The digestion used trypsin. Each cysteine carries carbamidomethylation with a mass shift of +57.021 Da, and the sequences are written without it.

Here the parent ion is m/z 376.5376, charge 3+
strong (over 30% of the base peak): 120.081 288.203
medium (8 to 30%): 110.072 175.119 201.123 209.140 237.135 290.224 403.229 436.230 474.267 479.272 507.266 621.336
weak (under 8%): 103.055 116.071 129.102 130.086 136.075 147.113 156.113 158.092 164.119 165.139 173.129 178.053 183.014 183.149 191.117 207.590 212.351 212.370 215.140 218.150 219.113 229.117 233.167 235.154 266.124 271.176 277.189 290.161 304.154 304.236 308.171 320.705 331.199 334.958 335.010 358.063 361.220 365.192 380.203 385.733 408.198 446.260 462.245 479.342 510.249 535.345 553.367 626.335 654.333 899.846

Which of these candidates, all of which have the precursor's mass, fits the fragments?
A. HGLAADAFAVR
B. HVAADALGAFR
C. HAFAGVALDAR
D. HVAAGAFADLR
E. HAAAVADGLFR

D fits best. Compare the matched b and y ions: 2 for A, 3 for B, 3 for C, 10 for D and 1 for E.

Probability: 99%
Fragment ions: 120.081 immonium F, 288.203 y2, 474.267 y4, 436.230 b5, 507.266 b6, 175.119 y1, 403.229 y3, 110.072 immonium H, 237.135 b2, 479.272 a6, 209.140 a2, 621.336 y5, 201.123 int(DL-28), 191.117 int(AF-28), 271.176 y2-17, 158.092 y1-17, 308.171 b3, 290.161 b3-18, 219.113 int(AF), 654.333 b7, 229.117 int(DL)